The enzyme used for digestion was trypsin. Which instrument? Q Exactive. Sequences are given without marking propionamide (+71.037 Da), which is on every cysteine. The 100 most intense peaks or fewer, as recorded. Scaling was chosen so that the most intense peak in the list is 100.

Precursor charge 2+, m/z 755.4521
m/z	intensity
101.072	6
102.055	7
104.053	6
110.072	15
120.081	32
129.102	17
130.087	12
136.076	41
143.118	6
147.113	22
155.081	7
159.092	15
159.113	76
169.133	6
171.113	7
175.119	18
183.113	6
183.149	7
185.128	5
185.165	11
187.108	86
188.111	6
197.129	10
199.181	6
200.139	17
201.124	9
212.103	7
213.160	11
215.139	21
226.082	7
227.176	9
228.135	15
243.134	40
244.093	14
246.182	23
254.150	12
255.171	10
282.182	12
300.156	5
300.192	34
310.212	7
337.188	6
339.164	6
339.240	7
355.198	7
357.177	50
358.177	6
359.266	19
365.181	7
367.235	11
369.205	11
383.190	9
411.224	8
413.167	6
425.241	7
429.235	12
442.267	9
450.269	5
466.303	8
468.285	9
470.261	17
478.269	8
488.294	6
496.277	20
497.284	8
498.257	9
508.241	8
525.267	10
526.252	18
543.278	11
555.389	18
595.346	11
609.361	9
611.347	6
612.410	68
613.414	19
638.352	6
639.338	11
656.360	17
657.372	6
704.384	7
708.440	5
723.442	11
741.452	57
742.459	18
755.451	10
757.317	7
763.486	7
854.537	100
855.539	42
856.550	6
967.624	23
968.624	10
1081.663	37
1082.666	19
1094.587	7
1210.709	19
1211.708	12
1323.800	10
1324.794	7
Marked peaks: 102.06 is imm(E) | 129.10 is y1-H2O | 130.09 is y1-NH3 | 147.11 is y1 | 155.08 is GP internal | 159.11 is a2 | 169.13 is PV-CO internal | 185.17 is VL-CO internal | 187.11 is b2 | 188.11 is b2 13C | 197.13 is PV internal | 199.18 is II-CO internal | 200.14 is NI-CO internal | 213.16 is VL internal | 215.14 is LE-CO internal | 226.08 is EN-H2O internal | 227.18 is II internal | 228.14 is NI internal | 243.13 is LE internal | 244.09 is EN internal | 246.18 is y2 | 254.15 is GPV internal | 282.18 is b3-H2O | 300.16 is IEG internal | 300.19 is b3 | 310.21 is PVI internal | 339.16 is LEN-H2O internal | 357.18 is LEN internal | 358.18 is LEN internal 13C | 359.27 is y3 | 367.24 is GPVI internal | 383.19 is EGPV internal | 411.22 is b4-H2O | 429.24 is b4 | 470.26 is LENI internal | 525.27 is b5-H2O | 526.25 is b5-NH3 | 543.28 is b5 | 555.39 is y5 | 612.41 is y6 | 613.41 is y6 13C | 638.35 is b6-H2O | 639.34 is b6-NH3 | 656.36 is b6 | 723.44 is y7-H2O | 741.45 is y7 | 742.46 is y7 13C | 755.45 is parent^2 | 854.54 is y8 | 855.54 is y8 13C | 967.62 is y9 | 968.62 is y9 13C | 1081.66 is y10 | 1082.67 is y10 13C | 1210.71 is y11 | 1211.71 is y11 13C | 1323.80 is y12 | 1324.79 is y12 13C
Rank 1: SVLENIIEGPVIVK (99%)
Precursor mass error: +5.5 ppm
Explained intensity: 75%
Backbone bonds with an ion: 11 of 13
Observed mass: 1508.890 Da